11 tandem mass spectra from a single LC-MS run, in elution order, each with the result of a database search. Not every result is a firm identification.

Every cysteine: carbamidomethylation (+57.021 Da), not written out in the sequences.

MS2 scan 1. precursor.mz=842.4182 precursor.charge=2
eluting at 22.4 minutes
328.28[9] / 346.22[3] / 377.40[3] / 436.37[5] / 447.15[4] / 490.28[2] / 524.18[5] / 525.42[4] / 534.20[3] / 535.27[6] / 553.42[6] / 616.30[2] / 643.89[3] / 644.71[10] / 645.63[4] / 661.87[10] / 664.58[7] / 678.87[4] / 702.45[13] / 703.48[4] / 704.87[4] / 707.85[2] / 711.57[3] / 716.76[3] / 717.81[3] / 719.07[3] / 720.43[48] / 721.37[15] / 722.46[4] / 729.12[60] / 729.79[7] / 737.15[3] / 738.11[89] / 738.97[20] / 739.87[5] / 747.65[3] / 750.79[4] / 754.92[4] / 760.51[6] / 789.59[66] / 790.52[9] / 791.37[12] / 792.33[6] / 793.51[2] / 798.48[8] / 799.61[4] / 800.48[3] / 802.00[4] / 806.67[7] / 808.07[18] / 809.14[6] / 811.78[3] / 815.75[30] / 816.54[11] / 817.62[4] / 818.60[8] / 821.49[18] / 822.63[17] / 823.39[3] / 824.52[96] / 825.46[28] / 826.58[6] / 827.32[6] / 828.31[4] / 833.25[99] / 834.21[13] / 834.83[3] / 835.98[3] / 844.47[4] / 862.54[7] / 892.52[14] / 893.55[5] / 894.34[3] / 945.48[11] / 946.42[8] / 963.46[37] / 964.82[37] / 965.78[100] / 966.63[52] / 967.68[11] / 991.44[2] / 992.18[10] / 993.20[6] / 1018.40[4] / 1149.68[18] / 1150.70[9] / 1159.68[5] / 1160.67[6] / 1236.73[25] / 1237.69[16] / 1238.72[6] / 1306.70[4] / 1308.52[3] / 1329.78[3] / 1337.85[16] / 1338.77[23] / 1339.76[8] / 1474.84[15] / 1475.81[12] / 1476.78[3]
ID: AHHTSWAATPVFTEK isolated at M+1 (secure, 99%)
Peak identities: 328.28 [b3-H2O], 346.22 [b3], 377.40 [y3], 702.45 [y6-H2O or b6-H2O], 720.43 [y6 or b6], 729.12 [y13-H2O 2+], 738.11 [y13 2+], 791.37 [b7], 792.33 [b7 13C], 821.49 [y7], 833.25 [parent-H2O 2+], 844.47 [b8-H2O], 862.54 [b8], 892.52 [y8], 893.55 [y8 13C], 945.48 [b9-H2O], 946.42 [b9-H2O 13C], 963.46 [y9 or b9], 1149.68 [y10], 1150.70 [y10 13C], 1159.68 [b11], 1236.73 [y11], 1237.69 [y11 13C], 1306.70 [b12], 1337.85 [y12], 1474.84 [y13], 1475.81 [y13 13C]

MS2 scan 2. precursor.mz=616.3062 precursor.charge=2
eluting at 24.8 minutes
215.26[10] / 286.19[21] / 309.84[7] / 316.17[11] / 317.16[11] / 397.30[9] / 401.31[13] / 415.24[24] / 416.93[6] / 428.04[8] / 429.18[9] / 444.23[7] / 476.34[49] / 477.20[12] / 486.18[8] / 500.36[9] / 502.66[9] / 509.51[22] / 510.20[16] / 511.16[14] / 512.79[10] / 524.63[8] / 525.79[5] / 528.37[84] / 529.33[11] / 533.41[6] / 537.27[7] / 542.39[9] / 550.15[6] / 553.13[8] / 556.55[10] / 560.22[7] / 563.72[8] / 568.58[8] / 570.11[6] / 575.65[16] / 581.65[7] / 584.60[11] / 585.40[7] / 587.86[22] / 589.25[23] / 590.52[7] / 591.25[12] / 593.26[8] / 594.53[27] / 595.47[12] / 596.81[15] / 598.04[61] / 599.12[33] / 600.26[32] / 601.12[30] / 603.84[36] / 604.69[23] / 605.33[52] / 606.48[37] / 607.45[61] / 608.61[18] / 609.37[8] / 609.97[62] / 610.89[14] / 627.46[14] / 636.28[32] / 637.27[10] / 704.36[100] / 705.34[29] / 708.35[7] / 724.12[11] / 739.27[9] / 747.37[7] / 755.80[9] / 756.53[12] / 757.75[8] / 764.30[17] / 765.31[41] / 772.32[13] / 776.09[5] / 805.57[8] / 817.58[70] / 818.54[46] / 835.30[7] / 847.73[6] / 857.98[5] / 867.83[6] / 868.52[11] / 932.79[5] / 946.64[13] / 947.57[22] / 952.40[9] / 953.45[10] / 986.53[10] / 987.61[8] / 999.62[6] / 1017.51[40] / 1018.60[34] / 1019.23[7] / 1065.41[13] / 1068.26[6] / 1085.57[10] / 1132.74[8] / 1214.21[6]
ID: VDAEIVEN(deam)DVK (probable, 95%)
Peak identities: 215.26 [b2], 286.19 [b3], 397.30 [b4-H2O], 415.24 [b4], 476.34 [y4], 477.20 [y4 13C], 500.36 [a5 or y9-H2O 2+], 509.51 [y9 2+], 528.37 [b5], 529.33 [b5 13C], 605.33 [y5], 607.45 [parent-H2O 2+], 627.46 [b6], 704.36 [y6], 705.34 [y6 13C], 756.53 [b7], 817.58 [y7], 818.54 [y7 13C], 946.64 [y8], 986.53 [b9], 987.61 [b9 13C], 999.62 [y9-H2O], 1017.51 [y9], 1085.57 [b10], 1132.74 [y10]

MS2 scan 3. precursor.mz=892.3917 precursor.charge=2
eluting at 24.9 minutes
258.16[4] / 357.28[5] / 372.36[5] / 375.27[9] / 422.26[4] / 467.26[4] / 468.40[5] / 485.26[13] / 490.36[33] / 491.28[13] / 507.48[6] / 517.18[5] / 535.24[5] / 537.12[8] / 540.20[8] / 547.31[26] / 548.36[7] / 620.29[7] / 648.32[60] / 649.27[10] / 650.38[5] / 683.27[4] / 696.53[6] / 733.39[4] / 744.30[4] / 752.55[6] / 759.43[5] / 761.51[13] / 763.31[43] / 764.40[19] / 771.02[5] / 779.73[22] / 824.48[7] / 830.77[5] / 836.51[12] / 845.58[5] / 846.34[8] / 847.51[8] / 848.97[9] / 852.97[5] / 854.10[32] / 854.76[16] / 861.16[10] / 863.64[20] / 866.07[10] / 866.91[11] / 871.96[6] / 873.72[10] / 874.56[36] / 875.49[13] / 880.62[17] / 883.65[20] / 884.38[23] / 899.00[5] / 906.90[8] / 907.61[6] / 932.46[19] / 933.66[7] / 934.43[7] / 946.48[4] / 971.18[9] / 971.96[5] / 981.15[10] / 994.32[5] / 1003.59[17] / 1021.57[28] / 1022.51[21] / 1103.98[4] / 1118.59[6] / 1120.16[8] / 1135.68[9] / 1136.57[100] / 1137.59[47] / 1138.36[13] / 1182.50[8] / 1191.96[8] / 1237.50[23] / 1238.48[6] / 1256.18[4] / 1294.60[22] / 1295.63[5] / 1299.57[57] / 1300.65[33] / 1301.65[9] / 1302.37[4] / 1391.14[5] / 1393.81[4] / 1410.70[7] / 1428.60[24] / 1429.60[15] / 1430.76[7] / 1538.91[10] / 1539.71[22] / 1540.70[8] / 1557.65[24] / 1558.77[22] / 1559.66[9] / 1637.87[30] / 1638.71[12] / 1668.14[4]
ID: ILEEYDEEDTGN(deam)EVK (probable, 95%)
Peak identities: 357.28 [y3-H2O], 375.27 [y3], 467.26 [b4-H2O], 485.26 [b4], 490.36 [y4], 491.28 [y4 13C], 547.31 [y5], 548.36 [y5 13C], 620.29 [a5], 648.32 [y6 or b5], 763.31 [y7 or b6], 779.73 [y13 2+], 883.65 [parent-H2O 2+], 1003.59 [b8-H2O or y9-H2O], 1021.57 [b8 or y9], 1136.57 [y10], 1137.59 [y10 13C], 1237.50 [b10], 1238.48 [b10 13C], 1294.60 [b11], 1295.63 [b11 13C], 1299.57 [y11], 1300.65 [y11 13C], 1410.70 [y12-H2O], 1428.60 [y12], 1429.60 [y12 13C], 1539.71 [y13-H2O], 1557.65 [y13], 1558.77 [y13 13C], 1637.87 [b14], 1638.71 [b14 13C]

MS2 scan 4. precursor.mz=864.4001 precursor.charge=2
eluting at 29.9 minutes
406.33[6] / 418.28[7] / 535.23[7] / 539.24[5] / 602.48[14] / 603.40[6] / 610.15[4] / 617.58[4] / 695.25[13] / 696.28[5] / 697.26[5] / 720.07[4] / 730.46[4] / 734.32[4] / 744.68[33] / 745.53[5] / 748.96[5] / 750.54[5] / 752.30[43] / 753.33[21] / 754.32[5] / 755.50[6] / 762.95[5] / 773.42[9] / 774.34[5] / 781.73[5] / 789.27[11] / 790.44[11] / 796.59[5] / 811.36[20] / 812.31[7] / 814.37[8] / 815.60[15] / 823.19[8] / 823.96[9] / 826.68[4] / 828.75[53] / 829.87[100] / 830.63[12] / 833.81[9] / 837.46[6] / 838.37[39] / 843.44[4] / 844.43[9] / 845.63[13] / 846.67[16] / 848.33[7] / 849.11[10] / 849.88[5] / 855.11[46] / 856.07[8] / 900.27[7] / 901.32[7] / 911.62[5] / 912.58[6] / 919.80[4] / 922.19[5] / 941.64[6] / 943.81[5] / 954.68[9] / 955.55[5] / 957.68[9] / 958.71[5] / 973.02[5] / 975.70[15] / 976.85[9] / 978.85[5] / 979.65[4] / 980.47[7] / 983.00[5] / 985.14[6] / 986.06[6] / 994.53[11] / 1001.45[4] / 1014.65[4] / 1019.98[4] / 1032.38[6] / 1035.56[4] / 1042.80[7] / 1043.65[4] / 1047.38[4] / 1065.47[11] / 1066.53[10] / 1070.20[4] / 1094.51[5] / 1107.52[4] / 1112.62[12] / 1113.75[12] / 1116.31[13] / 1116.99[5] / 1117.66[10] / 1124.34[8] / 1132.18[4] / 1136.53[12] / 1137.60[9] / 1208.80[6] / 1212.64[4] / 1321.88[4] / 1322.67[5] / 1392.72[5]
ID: TTLFQAAELGCEACR isolated at M+1 (secure, 99%)
Peak identities: 406.33 [y3], 535.23 [y4], 695.25 [y5], 696.28 [y5 13C], 734.32 [y6-H2O], 752.30 [y6], 753.33 [y6 13C], 844.43 [b8-H2O], 848.33 [y7-NH3], 855.11 [parent-H2O 2+], 994.53 [y8], 1014.65 [b10-H2O], 1047.38 [y9-H2O], 1065.47 [y9], 1136.53 [y10], 1137.60 [y10 13C], 1392.72 [b13]

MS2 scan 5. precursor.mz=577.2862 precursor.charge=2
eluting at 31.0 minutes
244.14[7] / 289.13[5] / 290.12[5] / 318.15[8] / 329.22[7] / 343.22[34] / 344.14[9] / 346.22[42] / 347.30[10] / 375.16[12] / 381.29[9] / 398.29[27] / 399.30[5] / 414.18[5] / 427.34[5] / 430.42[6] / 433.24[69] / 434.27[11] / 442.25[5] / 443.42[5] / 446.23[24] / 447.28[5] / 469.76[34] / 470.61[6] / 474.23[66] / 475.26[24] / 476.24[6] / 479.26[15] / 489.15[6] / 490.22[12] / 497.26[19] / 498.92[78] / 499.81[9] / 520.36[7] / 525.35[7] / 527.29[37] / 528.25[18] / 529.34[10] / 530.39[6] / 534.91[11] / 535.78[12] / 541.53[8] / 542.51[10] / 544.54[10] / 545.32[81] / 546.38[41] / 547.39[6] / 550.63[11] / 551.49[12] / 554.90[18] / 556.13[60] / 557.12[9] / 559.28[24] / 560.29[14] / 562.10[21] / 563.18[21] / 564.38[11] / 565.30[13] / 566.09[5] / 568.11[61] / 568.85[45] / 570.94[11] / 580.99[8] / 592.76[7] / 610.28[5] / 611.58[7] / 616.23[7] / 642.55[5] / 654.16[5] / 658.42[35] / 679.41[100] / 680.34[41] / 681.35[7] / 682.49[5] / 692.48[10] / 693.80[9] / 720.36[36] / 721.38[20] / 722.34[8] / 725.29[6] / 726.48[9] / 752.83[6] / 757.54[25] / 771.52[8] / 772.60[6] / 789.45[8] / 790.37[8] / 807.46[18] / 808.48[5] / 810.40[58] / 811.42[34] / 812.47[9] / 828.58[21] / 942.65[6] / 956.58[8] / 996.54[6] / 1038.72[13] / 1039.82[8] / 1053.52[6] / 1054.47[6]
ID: VGWMVFSGNR isolated at M+1 (secure, 99%)
Peak identities: 289.13 [y2], 329.22 [y3-NH3], 343.22 [b3], 346.22 [y3], 433.24 [y4], 434.27 [y4 13C], 446.23 [a4], 474.23 [b4], 475.26 [b4 13C], 498.92 [y8 2+], 527.29 [y9 2+], 568.11 [parent-H2O 2+], 679.41 [y6], 680.34 [y6 13C], 720.36 [b6], 721.38 [b6 13C], 789.45 [b7-H2O], 807.46 [b7], 808.48 [b7 13C], 810.40 [y7], 811.42 [y7 13C], 996.54 [y8], 1053.52 [y9]

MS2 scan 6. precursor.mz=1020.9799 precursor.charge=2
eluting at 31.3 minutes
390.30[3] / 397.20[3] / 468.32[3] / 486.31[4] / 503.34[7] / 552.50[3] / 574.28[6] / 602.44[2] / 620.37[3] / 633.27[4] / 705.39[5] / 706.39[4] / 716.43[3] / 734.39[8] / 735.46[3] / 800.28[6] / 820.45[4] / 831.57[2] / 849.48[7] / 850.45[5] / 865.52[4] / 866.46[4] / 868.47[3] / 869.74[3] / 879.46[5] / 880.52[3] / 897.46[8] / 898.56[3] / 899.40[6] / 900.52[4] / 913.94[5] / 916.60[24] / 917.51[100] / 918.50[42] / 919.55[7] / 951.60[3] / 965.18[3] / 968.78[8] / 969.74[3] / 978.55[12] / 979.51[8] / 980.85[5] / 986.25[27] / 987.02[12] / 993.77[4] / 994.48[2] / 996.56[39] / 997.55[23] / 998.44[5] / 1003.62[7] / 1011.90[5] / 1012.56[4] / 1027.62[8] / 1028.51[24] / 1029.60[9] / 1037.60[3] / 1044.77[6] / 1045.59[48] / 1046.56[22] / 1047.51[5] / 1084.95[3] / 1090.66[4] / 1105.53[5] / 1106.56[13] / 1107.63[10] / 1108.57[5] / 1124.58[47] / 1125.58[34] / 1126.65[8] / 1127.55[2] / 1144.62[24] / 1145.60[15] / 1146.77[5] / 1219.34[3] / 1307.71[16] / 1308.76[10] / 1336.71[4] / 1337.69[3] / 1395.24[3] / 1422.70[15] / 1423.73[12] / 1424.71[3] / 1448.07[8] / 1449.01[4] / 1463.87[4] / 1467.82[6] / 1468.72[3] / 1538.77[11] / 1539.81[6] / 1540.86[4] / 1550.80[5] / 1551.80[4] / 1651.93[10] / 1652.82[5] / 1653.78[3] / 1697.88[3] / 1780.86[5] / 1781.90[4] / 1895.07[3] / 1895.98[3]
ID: ITEFQDYVQPN(deam)MALENK (secure, 98%)
Peak identities: 390.30 [y3], 486.31 [y4-NH3], 503.34 [y4], 574.28 [y5], 602.44 [b5-NH3], 705.39 [y6], 716.43 [b6-H2O], 734.39 [b6], 735.46 [b6 13C], 820.45 [y7], 849.48 [y14 2+], 879.46 [b7-H2O], 897.46 [b7], 898.56 [b7 13C], 899.40 [y8-H2O], 913.94 [y15 2+], 917.51 [y8], 918.50 [y8 13C], 978.55 [b8-H2O], 996.56 [b8], 997.55 [b8 13C], 1027.62 [y9-H2O], 1028.51 [y9-NH3], 1029.60 [y9-NH3 13C], 1045.59 [y9], 1046.56 [y9 13C], 1106.56 [b9-H2O], 1107.63 [b9-H2O 13C], 1124.58 [b9], 1125.58 [b9 13C], 1144.62 [y10], 1145.60 [y10 13C], 1307.71 [y11], 1308.76 [y11 13C], 1336.71 [b11], 1337.69 [b11 13C], 1422.70 [y12], 1423.73 [y12 13C], 1467.82 [b12], 1468.72 [b12 13C], 1538.77 [b13], 1539.81 [b13 13C], 1550.80 [y13], 1551.80 [y13 13C], 1651.93 [b14], 1652.82 [b14 13C], 1697.88 [y14], 1780.86 [b15], 1781.90 [b15 13C], 1895.07 [b16], 1895.98 [b16 13C]

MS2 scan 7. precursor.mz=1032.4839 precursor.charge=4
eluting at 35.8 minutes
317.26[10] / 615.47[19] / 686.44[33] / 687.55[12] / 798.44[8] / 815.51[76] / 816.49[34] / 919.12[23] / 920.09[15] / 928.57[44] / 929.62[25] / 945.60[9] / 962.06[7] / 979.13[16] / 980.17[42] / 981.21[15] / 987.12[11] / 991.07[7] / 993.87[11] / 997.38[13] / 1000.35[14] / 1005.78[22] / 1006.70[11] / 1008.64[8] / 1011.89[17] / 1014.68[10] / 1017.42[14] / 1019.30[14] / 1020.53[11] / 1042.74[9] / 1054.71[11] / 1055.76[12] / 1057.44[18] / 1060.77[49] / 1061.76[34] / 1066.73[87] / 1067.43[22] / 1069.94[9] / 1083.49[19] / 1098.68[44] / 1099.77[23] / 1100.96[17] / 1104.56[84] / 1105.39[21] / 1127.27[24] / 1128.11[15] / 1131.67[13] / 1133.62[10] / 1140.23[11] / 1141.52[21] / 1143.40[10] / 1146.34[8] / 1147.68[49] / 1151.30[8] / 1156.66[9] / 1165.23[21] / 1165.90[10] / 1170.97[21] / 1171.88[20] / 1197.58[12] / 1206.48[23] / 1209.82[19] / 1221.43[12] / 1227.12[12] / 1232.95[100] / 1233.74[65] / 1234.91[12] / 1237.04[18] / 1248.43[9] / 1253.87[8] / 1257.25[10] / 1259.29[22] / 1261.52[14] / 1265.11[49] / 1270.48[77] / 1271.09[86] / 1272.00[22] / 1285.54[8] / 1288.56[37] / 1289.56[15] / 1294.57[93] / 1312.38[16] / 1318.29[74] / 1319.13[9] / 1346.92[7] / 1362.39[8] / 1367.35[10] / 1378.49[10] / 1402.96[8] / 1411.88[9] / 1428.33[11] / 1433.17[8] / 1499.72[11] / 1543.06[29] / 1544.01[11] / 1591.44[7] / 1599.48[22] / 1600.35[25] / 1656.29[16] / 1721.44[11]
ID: DFMADINLYNVHYTSSHIMGTTGGDNNDLIEANALAAR isolated at M+2 (favoured, 70%); else DFMADINLYN(deam)VHYTSSHIMGTTGGDNNDLIEANALAAR isolated at M+1 (outside chance, 20%)
The extra dalton could be deamidation or an isotope peak.
Peak identities, assuming the first: 317.26 [y3], 615.47 [y6], 686.44 [y7], 687.55 [y7 13C], 815.51 [y8], 816.49 [y8 13C], 928.57 [y9], 929.62 [y9 13C], 1066.73 [b29 3+], 1083.49 [b9], 1104.56 [b30 3+], 1127.27 [b19 2+], 1156.66 [y11], 1170.97 [y23 2+ or b32 3+], 1197.58 [b10], 1232.95 [b34 3+], 1265.11 [y25 2+], 1270.48 [b35 3+], 1285.54 [b23 2+], 1288.56 [y36 3+], 1346.92 [y26 2+], 1362.39 [b25-H2O 2+], 1428.33 [b26 2+], 1499.72 [y14], 1599.48 [b29 2+]

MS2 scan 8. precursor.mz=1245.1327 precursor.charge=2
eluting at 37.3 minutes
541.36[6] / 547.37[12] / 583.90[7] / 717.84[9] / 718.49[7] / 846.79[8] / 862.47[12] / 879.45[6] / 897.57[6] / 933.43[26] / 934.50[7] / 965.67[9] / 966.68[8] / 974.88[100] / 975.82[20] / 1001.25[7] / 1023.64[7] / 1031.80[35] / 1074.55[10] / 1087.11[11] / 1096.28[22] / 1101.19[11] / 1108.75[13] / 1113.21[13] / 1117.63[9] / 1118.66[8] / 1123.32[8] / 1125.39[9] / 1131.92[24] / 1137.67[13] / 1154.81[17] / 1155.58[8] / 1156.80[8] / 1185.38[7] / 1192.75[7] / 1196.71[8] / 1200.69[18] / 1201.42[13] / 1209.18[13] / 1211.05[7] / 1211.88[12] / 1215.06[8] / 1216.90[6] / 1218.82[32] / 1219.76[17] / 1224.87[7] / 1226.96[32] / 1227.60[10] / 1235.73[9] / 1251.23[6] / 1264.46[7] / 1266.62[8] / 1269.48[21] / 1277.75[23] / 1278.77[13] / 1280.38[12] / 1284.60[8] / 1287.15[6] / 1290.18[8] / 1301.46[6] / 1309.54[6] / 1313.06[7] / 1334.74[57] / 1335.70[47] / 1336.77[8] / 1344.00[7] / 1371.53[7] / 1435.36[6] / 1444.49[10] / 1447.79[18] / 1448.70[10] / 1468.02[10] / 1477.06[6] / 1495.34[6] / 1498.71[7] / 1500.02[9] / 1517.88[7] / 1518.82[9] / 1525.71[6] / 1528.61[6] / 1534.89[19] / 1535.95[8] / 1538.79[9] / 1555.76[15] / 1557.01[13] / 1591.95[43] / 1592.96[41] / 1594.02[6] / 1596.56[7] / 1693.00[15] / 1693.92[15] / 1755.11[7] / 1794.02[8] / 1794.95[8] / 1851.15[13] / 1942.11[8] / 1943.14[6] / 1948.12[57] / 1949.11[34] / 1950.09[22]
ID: ILAENPGTTGSLGCAISEAVETAVK isolated at M+1 (secure, 99%)
Peak identities: 541.36 [b5], 547.37 [y5], 846.79 [y8 or y17 2+], 879.45 [b9-H2O], 897.57 [b9], 933.43 [y9], 934.50 [y9 13C], 974.88 [y20 2+], 1023.64 [b11-H2O], 1031.80 [y21 2+], 1096.28 [y22 2+], 1117.63 [y11], 1131.92 [y23 2+], 1137.67 [b12-NH3], 1154.81 [b12], 1211.88 [b13], 1235.73 [parent-H2O 2+], 1277.75 [y12], 1278.77 [y12 13C], 1334.74 [y13], 1335.70 [y13 13C], 1447.79 [y14], 1448.70 [y14 13C], 1517.88 [y15-NH3], 1534.89 [y15], 1535.95 [y15 13C], 1538.79 [b16-NH3], 1555.76 [b16], 1591.95 [y16], 1592.96 [y16 13C], 1693.00 [y17], 1693.92 [y17 13C], 1755.11 [b18-NH3], 1794.02 [y18], 1794.95 [y18 13C], 1851.15 [y19], 1942.11 [b20], 1943.14 [b20 13C], 1948.12 [y20], 1949.11 [y20 13C]

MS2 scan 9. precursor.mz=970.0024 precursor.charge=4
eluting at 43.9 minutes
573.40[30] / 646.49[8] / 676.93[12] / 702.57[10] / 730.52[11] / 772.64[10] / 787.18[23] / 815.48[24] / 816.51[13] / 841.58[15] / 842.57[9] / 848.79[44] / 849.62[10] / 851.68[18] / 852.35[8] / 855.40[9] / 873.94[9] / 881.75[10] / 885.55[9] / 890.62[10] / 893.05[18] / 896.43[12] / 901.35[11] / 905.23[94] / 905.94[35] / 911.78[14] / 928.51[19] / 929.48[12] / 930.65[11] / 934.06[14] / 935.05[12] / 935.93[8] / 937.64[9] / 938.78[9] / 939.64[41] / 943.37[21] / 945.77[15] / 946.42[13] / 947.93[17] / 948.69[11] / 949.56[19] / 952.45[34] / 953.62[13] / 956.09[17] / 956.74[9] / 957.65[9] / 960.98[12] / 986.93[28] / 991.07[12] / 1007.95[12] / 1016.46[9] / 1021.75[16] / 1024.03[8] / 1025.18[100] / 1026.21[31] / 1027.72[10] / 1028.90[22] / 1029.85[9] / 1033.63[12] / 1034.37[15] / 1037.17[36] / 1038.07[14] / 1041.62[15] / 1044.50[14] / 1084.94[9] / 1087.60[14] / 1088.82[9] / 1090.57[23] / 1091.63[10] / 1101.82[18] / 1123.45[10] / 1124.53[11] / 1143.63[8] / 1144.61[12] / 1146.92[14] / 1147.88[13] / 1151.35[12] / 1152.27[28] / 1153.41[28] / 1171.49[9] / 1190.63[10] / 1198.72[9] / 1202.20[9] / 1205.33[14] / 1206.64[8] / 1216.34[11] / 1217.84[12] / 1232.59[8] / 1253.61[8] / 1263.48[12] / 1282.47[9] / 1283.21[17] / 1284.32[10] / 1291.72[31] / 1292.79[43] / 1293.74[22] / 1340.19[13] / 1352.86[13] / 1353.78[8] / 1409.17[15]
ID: IIAAGACAIDMGFPAITETYIN(deam)EVPTLLLNQPDLTK isolated at M+2 (probable, 85%)
Peak identities: 573.40 [y5], 646.49 [b13 2+], 815.48 [y7], 816.51 [y7 13C], 841.58 [b9], 842.57 [b9 13C], 848.79 [y15 2+], 905.23 [y16 2+], 928.51 [y8], 929.48 [y8 13C], 952.45 [b19 2+], 1025.18 [b20-H2O 2+], 1037.17 [y18 2+], 1041.62 [y9], 1087.60 [b11], 1090.57 [b21 2+], 1101.82 [y19 2+], 1144.61 [b12], 1152.27 [y20 2+], 1291.72 [b13], 1292.79 [y23 2+], 1352.86 [y12], 1353.78 [y12 13C]

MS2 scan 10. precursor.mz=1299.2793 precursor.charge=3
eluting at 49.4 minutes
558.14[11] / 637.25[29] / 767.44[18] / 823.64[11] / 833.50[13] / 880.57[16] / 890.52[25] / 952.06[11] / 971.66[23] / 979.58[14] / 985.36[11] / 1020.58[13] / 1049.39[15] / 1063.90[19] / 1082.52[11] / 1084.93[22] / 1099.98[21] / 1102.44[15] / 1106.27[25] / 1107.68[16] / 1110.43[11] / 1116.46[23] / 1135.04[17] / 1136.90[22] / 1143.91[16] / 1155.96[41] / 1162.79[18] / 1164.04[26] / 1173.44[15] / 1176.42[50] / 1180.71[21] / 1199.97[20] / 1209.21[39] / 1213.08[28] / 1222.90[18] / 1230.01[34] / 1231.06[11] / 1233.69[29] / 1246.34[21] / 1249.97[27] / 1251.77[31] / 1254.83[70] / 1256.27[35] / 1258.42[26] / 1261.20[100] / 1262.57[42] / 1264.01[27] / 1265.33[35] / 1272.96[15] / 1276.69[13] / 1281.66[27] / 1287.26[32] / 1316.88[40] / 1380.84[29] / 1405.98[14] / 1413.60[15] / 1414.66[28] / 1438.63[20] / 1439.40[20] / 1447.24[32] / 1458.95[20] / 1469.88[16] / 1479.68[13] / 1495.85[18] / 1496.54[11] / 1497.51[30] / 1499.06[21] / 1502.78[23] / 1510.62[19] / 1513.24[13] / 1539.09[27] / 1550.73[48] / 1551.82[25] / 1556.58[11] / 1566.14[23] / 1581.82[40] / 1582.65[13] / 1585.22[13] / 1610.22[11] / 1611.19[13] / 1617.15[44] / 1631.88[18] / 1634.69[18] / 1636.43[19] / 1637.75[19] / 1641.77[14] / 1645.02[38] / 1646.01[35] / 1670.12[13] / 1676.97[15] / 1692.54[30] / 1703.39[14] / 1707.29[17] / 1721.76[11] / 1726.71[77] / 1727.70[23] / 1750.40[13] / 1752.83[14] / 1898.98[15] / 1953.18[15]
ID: SVQELYGIENFTDMVCDETIAVDSEAVLEFLTEK isolated at M+1 (probable, 90%)
Peak identities: 637.25 [y5], 890.52 [b8], 1049.39 [y9], 1084.93 [y19 2+], 1116.46 [b10-NH3 or b19 2+], 1164.04 [b20-H2O 2+], 1173.44 [b20 2+], 1262.57 [b11-H2O], 1414.66 [b25-H2O 2+], 1438.63 [y25 2+], 1479.68 [y13], 1496.54 [b13], 1550.73 [y14], 1551.82 [y14 13C], 1703.39 [b30 2+], 1726.71 [b15], 1727.70 [b15 13C]

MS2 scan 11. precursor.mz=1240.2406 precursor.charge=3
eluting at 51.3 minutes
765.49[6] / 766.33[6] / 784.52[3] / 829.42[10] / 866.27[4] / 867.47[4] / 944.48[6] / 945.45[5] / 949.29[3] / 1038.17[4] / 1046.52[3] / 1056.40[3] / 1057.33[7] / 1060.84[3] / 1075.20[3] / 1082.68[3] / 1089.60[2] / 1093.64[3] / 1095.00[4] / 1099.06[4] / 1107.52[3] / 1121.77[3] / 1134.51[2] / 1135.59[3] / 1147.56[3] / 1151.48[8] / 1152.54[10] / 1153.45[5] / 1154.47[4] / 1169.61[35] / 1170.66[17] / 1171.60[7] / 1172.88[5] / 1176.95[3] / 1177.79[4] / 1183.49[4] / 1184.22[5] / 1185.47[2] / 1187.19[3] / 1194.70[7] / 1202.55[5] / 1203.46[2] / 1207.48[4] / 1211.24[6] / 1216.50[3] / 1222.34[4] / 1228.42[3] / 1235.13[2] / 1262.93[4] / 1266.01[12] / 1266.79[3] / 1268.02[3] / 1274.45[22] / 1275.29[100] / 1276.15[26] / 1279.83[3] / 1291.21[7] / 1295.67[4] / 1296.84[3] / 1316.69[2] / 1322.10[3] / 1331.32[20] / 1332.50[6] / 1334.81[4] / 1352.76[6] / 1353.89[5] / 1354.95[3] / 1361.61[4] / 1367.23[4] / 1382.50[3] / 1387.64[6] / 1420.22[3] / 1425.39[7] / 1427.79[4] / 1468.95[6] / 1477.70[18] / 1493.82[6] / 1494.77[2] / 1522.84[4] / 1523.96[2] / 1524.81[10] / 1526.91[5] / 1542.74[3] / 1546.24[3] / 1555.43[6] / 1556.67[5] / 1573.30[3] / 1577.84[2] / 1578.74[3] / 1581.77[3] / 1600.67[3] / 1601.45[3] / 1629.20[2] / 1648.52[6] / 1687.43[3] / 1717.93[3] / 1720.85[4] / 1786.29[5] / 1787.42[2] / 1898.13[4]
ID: TASYADDFNAIPGFADYVQDN(deam)TGLILDPYFSSTK isolated at M+1 (favoured, 80%); else TASYADDFNAIPGFADYVQ(deam)DNTGLILDPYFSSTK isolated at M+1 (outside chance, 10%)
Peak identities, assuming the first: 829.42 [y7], 944.48 [y8], 1056.40 [b10], 1151.48 [b11-H2O], 1152.54 [b11-NH3 or y10-H2O], 1169.61 [b11], 1170.66 [y10], 1171.60 [y10 13C], 1274.45 [b24 2+], 1275.29 [y23 2+], 1331.32 [b25 2+], 1367.23 [y25 2+], 1524.81 [b15-NH3]

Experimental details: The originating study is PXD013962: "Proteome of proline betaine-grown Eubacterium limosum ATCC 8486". The origin of the sample is Eubacterium limosum. Enzyme: trypsin. MS instrument: Orbitrap Fusion. Fragments were measured at unit resolution, so match them within 0.5 m/z.